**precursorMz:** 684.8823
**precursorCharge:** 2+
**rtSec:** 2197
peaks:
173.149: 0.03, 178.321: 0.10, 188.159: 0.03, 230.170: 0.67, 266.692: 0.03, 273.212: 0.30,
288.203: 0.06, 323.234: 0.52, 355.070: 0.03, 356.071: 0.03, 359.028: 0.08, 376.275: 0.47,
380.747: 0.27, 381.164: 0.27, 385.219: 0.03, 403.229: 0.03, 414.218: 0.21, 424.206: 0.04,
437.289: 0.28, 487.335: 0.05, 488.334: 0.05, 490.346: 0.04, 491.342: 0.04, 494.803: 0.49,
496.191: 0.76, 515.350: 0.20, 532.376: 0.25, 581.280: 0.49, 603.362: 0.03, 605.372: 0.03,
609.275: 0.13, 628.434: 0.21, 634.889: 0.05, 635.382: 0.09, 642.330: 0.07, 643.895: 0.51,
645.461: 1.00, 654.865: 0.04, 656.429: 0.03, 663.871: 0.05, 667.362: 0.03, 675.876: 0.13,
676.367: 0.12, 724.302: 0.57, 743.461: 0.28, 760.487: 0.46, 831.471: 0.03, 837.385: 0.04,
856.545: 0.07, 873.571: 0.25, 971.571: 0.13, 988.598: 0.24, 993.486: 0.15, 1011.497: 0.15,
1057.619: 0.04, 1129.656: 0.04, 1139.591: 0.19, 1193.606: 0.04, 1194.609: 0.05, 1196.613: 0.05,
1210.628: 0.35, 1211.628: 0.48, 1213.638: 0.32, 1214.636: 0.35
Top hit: (+229.16)-C(+47.98)DIDIRK(+229.16)
Conf.: strong, 90%
Also possible: none close
Precursor error: +1.2 ppm; Intensity explained: 63%; Bond coverage: 6 of 6
Explained peaks: whole tag (230.17); y1+ (376.28); y4++ (380.75); b1+ (381.16); int. DIR (385.22); y5++ (437.29); y6++ (494.80); b2+ (496.19); y2-NH3+ (515.35); y2+ (532.38); a3+ (581.28); b3+ (609.28); y3-NH3+ (628.43); y3+ (645.46); precursor-H2O++ (675.88); precursor-NH3++ (676.37); b4+ (724.30); y4-NH3+ (743.46); y4+ (760.49); b5+ (837.39); y5-NH3+ (856.55); y5+ (873.57); y6-NH3+ (971.57); y6+ (988.60); b6+ (993.49)

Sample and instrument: The specimen is from Mus musculus. The sample: strain: C57BL/6J; material: quadriceps muscle; extract: TiO2 phosphopeptide enrichment (acetyl-lysine flow-through); sex: female; mixed groups: young, aged, aged + Corylin, pooled reference. Cleaved with trypsin. Which instrument? Orbitrap Fusion Lumos.